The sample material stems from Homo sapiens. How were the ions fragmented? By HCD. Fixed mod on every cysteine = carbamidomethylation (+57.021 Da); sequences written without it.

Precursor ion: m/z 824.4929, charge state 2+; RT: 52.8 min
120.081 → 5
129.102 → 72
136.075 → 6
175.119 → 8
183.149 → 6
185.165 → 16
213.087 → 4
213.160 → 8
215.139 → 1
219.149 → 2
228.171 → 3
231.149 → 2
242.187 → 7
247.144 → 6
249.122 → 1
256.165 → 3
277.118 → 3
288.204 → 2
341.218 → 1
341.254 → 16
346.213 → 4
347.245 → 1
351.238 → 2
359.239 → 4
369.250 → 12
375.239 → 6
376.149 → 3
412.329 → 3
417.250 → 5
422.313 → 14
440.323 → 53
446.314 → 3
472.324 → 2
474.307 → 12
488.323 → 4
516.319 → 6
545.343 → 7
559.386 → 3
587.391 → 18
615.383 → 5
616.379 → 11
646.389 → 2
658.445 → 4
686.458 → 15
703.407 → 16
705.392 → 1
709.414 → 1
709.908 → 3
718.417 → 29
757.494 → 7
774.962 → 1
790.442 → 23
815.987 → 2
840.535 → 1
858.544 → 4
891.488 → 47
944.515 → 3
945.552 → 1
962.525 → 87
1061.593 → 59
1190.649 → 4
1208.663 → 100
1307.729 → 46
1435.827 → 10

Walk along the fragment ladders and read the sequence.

The neutral mass is 1646.971 Da for the 2+ precursor at m/z 824.4929.

The y ladder begins at 19.018 (water plus a proton) and is read from the C-terminus:
y1 175.119: +156.101 = R
y2 288.204: +113.085 = L/I
y3 359.239: +71.035 = A
y4 472.324: +113.085 = L/I
y6 616.379: +144.055 = maybe G + S; order not shown
y7 703.407: +87.028 = S
y8 790.442: +87.035 = S
y9 891.488: +101.046 = T
y10 962.525: +71.037 = A
y11 1061.593: +99.068 = V
y12 1208.663: +147.070 = F
y13 1307.729: +99.066 = V
y14 1435.827: +128.098 = K
What is left from the last y ion to MH+: 212.15 = maybe L/I + V; order not shown

b series, read from the N-terminus, starting from a proton (1.007):
b2 213.160: +212.153 = maybe L/I + V; order not shown
b3 341.254: +128.094 = K
b4 440.323: +99.069 = V
b5 587.391: +147.068 = F
b6 686.458: +99.067 = V
b7 757.494: +71.036 = A
b8 858.544: +101.050 = T

Reading, N- to C-terminus: {212.153}KVFVATSS{144.055}LALR (unresolved stretches are given as masses). L stands for leucine or isoleucine, which have the same mass.

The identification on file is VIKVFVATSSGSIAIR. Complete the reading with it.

Gap 212.153 -> VI (212.152)
Gap 144.055 -> GS (144.053)
Its calculated mass is 1646.972 Da, and the precursor gives 1646.971.

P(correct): 0.99
Fragment ions: y1 at 175.119, y2 at 288.204, y3 at 359.239, y4 at 472.324, y6 at 616.379, y7 at 703.407, y8 at 790.442, y9 at 891.488, y10 at 962.525, y11 at 1061.593, y12 at 1208.663, y13 at 1307.729, y14 at 1435.827, y14(2+) at 718.417, y15(2+) at 774.962, b2 at 213.160, b3 at 341.254, b4 at 440.323, b5 at 587.391, b6 at 686.458, b7 at 757.494, b8 at 858.544, y10-H2O at 944.515, y12-H2O at 1190.649, y14-H2O(2+) at 709.414, y14-NH3(2+) at 709.908, b4-H2O at 422.313, b8-H2O at 840.535, a2 at 185.165, a4 at 412.329, parent-NH3(2+) at 815.987, internal VF-CO at 219.149, internal KV at 228.171, internal IK at 242.187, internal VF at 247.144, internal VFV at 346.213, internal KVF at 375.239, internal VFVA at 417.250, internal KVFV at 474.307, internal IKVF at 488.323, Imm-F at 120.081